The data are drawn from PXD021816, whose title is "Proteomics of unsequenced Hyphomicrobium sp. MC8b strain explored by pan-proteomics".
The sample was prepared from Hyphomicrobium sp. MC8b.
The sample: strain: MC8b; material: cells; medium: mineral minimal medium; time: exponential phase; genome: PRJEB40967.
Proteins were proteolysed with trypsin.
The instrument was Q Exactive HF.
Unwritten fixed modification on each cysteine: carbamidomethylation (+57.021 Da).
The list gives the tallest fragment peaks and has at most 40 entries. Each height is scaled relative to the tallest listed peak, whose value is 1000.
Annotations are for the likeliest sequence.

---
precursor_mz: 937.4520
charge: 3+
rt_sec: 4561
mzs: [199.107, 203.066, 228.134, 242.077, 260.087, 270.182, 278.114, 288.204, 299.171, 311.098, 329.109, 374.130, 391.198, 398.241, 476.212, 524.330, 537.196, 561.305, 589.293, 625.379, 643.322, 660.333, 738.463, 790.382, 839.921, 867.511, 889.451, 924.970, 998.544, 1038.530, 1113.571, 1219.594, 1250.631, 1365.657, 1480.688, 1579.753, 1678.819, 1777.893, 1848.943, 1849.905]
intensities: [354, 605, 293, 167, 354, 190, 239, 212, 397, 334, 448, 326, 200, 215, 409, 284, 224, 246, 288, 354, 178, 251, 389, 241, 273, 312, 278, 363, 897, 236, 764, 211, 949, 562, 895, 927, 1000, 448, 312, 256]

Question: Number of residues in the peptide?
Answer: Length: 25 residues.

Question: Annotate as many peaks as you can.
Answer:
199.107	internal PT
203.066	b2
228.134	internal NL
242.077	b3-H2O
260.087	b3
270.182	internal AVV
278.114	internal YN
288.204	y2
299.171	internal NLA
374.130	b4
391.198	internal YNL
398.241	internal NLAV
476.212	internal NPTY
524.330	y4
625.379	y5
660.333	internal PTYNLA
738.463	y6
790.382	y13 2+
839.921	y14 2+
867.511	y7
889.451	y15 2+
924.970	y16 2+
998.544	y8
1038.530	y18 2+
1113.571	y9
1250.631	y10
1365.657	y11
1480.688	y12
1579.753	y13
1678.819	y14
1777.893	y15
1848.943	y16

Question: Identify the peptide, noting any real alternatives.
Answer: SDGNPTYNLAVVVDDHDMEITHVIR
Probability correct: 0.99
Competing matches: none found